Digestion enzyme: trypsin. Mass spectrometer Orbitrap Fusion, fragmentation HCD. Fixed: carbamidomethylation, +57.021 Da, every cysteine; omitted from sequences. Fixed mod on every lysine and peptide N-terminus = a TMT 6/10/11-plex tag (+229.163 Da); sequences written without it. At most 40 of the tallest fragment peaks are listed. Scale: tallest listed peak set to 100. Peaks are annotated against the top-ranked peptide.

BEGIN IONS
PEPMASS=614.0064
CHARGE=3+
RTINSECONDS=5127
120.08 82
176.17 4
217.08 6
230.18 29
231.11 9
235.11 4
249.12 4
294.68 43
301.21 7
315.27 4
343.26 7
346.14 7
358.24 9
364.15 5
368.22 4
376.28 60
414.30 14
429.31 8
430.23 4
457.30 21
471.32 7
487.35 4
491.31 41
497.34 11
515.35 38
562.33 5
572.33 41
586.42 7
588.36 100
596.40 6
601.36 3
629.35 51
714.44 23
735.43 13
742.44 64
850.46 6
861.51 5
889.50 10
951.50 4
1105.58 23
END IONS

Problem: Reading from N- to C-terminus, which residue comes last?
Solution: That is lysine (K).

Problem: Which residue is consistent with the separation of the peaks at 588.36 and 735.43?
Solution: It works out to 147.07, which fits phenylalanine (F) (residue mass 147.07).

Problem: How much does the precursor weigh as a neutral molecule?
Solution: Take the m/z, subtract 1.00728, multiply what remains by 3, and you get 1838.997 Da.

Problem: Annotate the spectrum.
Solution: 120.08 imm(F), 217.08 int TD, 231.11 int FT-H2O, 249.12 int FT, 294.68 y3²⁺, 301.21 b1, 358.24 b2, 368.22 y4²⁺, 376.28 y1, 429.31 a3, 457.30 b3, 491.31 y2, 572.33 b4, 588.36 y3, 601.36 a5, 629.35 b5, 714.44 a6, 735.43 y4, 742.44 b6, 850.46 y5, 861.51 a7, 889.50 b7, 951.50 y6, 1105.58 b9

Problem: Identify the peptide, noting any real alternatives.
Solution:
1) AGVN[+0.9840]GLFTDFPDK [0.99]